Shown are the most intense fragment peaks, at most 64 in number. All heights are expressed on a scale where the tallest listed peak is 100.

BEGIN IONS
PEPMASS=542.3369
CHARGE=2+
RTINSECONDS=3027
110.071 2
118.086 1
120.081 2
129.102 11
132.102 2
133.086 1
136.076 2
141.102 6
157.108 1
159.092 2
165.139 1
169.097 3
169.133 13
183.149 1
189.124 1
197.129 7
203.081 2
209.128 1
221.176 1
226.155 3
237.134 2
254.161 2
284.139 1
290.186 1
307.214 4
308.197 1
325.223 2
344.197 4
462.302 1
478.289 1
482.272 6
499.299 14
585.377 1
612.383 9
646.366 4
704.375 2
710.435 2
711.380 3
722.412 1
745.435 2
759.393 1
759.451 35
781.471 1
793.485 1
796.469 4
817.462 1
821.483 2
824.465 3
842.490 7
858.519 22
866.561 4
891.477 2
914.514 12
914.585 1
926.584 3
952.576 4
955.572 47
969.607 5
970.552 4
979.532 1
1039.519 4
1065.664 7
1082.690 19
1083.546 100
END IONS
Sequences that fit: {"KPVFLPRNL": "secure"}
PTMs: none
Elemental formula: C52H86N14O11
Calculated mass: 1082.6600 Da
Precursor error: -0.7 ppm
Matched intensity: 39%
Backbone bonds with an ion: 6 of 8
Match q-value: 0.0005
Organism: Homo sapiens
Interpreted peaks: 120.081 immonium F, 132.102 y1, 209.128 b2-NH3, 226.155 b2, 307.214 b3-H2O, 308.197 b3-NH3, 325.223 b3, 344.197 int PVF, 478.289 y8++, 482.272 y4-NH3, 499.299 y4, 585.377 b5, 612.383 y5, 710.435 int PVFLPR, 759.451 y6, 858.519 y7, 952.576 b8, 955.572 y8

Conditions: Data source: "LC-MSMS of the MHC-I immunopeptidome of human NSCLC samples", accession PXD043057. The material is from Homo sapiens. The samples were not digested with a protease. The peptides were measured on orbitrap.